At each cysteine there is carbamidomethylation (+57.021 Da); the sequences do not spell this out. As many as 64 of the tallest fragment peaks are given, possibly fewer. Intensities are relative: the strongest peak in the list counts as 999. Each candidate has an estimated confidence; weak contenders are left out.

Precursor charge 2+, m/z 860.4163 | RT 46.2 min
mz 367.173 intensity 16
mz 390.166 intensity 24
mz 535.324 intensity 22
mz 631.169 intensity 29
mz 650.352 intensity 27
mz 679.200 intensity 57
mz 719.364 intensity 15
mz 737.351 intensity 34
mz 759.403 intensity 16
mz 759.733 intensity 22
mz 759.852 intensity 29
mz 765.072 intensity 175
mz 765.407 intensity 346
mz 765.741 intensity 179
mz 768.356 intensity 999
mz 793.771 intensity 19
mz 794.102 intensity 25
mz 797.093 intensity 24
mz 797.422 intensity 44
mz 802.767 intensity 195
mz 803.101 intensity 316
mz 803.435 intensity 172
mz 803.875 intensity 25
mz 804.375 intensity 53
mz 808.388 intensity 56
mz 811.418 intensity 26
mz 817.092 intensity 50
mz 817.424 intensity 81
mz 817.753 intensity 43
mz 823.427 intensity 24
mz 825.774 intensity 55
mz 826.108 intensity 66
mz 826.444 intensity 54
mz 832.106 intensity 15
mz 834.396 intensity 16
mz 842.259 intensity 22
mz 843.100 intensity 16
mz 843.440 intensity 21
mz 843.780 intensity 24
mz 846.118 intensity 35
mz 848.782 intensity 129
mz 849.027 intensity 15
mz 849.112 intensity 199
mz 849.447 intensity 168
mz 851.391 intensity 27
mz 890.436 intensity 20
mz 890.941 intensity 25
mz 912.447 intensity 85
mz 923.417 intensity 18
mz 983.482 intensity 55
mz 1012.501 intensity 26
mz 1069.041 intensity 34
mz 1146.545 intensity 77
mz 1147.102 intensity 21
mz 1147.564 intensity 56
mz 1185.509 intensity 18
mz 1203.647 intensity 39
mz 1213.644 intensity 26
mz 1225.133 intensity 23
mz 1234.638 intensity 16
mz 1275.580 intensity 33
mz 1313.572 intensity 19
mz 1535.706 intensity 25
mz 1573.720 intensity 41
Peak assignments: y4 at 535.32; y5 +D at 650.35; y6 +F at 797.42; y7 +D at 912.45; y8 +A at 983.48; y9 +Y at 1146.55; y10 +E at 1275.58; y12 +PY at 1535.71; y12^2 at 768.36; y13^2 +A at 803.88; b6 at 737.35; b7 +A at 808.39; b8 +D at 923.42; b10 +FD at 1185.51; b11 +Q at 1313.57; b13 +FL at 1573.72; PYE internal at 390.17
Top hit: IAPYEYADFDQFLK - 0.99
PTMs: none | Precursor error: -0.7 ppm | Backbone bonds with an ion: 11 of 13 | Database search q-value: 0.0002 | Specificity: one end was not made by the enzyme | Stretches of unproven order: P3-Y4, F12-L13

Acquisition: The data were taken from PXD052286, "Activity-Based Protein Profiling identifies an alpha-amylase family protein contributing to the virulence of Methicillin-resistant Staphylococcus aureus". Taxon: Staphylococcus aureus. Recorded for this sample: strain: USA300 JE2; material: cells; medium: tryptic soy agar with 100 mM MgCl2; time: 24 h growth; extract: streptavidin enrichment of probe-labelled proteins. Proteins were proteolysed with trypsin. Data were collected with CID fragmentation on LTQ Orbitrap.